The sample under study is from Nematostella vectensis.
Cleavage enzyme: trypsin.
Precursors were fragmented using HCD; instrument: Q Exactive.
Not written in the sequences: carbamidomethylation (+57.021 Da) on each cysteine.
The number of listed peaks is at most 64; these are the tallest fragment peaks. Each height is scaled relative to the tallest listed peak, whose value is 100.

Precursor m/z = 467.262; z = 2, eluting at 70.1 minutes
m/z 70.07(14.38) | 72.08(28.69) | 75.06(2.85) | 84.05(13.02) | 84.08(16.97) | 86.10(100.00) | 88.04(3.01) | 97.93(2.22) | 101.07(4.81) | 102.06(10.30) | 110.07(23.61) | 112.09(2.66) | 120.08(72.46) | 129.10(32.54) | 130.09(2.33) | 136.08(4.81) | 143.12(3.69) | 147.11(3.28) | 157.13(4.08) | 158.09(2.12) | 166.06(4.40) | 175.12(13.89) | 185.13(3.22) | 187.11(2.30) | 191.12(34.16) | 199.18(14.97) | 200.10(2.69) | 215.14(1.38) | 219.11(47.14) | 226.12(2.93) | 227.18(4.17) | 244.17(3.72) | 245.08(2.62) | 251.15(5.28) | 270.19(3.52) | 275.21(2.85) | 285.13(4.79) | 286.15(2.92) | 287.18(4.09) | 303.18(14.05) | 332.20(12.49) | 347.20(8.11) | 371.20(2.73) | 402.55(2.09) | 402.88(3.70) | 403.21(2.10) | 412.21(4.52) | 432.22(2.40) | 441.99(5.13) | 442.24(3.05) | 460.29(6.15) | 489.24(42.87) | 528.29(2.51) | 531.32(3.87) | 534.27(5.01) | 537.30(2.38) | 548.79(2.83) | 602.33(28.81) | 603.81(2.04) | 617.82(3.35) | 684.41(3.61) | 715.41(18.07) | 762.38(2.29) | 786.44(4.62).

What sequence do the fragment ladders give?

The precursor at m/z 467.262, charge 2+, has a neutral mass of 932.509 Da.

y ions, from the C-terminus, starting at water plus a proton (19.018):
y1 175.12: +156.10 = R
y2 303.18: +128.06 = Q
y3 432.22: +129.04 = E
y4 489.24: +57.02 = G
y5 602.33: +113.09 = L/I
y6 715.41: +113.08 = L/I
y7 786.44: +71.03 = A
From the final y ion to the full peptide (MH+): 147.08 = F

From the N-terminus, the b series, with one proton (1.007) as its origin:
b2 219.11: +218.10 = possibly A + F (order not shown)
b3 332.20: +113.09 = L/I

Match = FALIGEQR, mass (calc.) = 932.508 Da. Telling L from I takes more than these masses.

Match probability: 0.99
Fragment assignments: imm(E-18) 84.05, imm(L/I) 86.10, imm(Q) 101.07, imm(E) 102.06, imm(R-17) 112.09, imm(F) 120.08, internal AL-28 157.13, y1-17 158.09, y1 175.12, internal AL 185.13, a2 191.12, internal LI-28 199.18, b2 219.11, internal LI 227.18, y2-17 286.15, y2 303.18, b3 332.20, y3 432.22, y4 489.24, y5 602.33, y6 715.41, y7 786.44